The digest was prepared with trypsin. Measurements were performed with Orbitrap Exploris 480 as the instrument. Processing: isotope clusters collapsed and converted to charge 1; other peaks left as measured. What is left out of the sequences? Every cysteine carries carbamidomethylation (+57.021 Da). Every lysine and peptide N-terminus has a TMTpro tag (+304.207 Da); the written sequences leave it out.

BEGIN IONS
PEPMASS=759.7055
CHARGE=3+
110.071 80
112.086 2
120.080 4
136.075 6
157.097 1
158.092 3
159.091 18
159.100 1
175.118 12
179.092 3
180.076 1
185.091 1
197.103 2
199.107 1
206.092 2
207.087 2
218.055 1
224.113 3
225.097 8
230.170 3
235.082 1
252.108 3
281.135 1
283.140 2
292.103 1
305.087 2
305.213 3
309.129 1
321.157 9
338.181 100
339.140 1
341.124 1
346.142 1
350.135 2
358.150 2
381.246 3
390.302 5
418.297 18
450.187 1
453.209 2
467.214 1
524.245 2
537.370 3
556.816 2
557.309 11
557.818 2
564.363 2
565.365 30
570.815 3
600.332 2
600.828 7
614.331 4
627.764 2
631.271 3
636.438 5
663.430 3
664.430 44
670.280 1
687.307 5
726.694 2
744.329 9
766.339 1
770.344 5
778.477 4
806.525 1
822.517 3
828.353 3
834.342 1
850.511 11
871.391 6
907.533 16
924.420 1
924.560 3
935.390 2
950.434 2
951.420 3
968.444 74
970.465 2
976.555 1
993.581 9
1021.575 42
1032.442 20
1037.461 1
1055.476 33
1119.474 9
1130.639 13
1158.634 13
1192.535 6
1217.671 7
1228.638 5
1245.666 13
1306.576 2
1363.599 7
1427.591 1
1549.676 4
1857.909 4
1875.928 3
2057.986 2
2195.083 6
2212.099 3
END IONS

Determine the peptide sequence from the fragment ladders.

Given a precursor m/z of 759.7055 and a charge of 3+, the neutral mass equals 2276.095 Da.

Series: y; read from: C-terminus; start: water plus a proton (19.018):
y1 175.118: +156.100 = R
y2 338.181: +163.063 = Y
y3 453.209: +115.028 = D
y4 524.245: +71.036 = A
y5 687.307: +163.062 = Y
y6 834.342: +147.035 = M(+15.99)
y7 935.390: +101.048 = T
y8 1032.442: +97.052 = P
y9 1119.474: +87.032 = S
y? 1427.591: +308.117 = residues left unassigned
Last y -> MH+ (whole peptide): 849.51 = residues left unassigned

The b ladder begins at 1.007 (a proton) and is read from the N-terminus:
b1 418.297: +417.290 = L/I with the terminal +304.21
b2 565.365: +147.068 = F
b3 664.430: +99.065 = V
b4 850.511: +186.081 = W
b5 907.533: +57.022 = G
b6 1021.575: +114.042 = N
b7 1158.634: +137.059 = H
b8 1245.666: +87.032 = S

The peptide LFVWGNHSPTM(+15.99)YADYR is the match, with a theoretical mass of 2276.101 Da. Telling L from I takes more than these masses.

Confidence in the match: high
Matched peaks:
y2	338.181
H immonium	110.071
y8-CH4SO	968.444
b3	664.430
b6	1021.575
y9-CH4SO	1055.476
b2	565.365
y8	1032.442
b1	418.297
W immonium	159.091
b5	907.533
a7	1130.639
b7	1158.634
b8	1245.666
y1	175.118
b4	850.511
y9	1119.474
a6	993.581
y2-NH3	321.157
int(HS)	225.097
a8	1217.671
y12-CH4SO	1363.599
y7-CH4SO	871.391
y10-CH4SO	1192.535
Y immonium	136.075
a3	636.438
y5	687.307
y6-CH4SO	770.344
b8-NH3	1228.638
a1	390.302
y13-CH4SO	1549.676
F immonium	120.080
b8-H2O(2+)	614.331
a4	822.517
a2	537.370
tag ion	305.213
b7-H2O(2+)	570.815
y1-NH3	158.092
int(NH)	252.108
b14-CH4SO	1875.928
int(NH-CO)	224.113
y4	524.245
int(HS-CO)	197.103
int(YAD)	350.135
R-NH3 immonium	112.086
y3	453.209
int(HS-H2O)	207.087
y11-CH4SO	1306.576
b14(2+)	970.465
y7	935.390
int(WGN)	358.150
y5-NH3	670.280
y6	834.342
int(SP)	185.091
int(NHS)	339.140
int(PT)	199.107
int(GNH)	309.129
int(SP-CO)	157.097
y12	1427.591
int(PTM(+15.99))	346.142